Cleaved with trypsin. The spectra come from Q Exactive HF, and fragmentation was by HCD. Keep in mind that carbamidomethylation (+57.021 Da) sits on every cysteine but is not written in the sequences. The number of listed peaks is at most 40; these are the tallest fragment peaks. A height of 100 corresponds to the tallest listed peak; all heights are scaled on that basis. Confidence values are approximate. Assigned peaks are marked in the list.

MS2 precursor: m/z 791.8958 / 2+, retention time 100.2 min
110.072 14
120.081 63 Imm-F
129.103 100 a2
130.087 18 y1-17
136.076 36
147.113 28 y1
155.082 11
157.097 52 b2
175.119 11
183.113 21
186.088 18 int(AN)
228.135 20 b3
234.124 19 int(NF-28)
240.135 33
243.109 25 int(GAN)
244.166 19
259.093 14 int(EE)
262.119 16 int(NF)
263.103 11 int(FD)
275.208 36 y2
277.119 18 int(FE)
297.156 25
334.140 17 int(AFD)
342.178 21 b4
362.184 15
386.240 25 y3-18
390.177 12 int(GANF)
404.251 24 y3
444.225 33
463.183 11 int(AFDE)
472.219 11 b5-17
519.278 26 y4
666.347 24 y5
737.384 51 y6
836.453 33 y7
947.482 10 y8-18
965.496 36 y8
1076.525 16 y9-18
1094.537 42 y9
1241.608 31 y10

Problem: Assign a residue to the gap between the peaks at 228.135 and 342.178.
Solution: Here the gap is 114.043, a match for asparagine (N) with its residue mass of 114.043.

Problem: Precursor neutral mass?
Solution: That works out to 1581.777 Da: (m/z − 1.00728) × 2.

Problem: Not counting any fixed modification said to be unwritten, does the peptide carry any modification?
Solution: No, none to report.

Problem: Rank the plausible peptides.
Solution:
* VGANFEEVAFDEKK [99%]

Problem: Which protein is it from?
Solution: Protein disulfide-isomerase (P4hb, P09103), residues 375 to 388.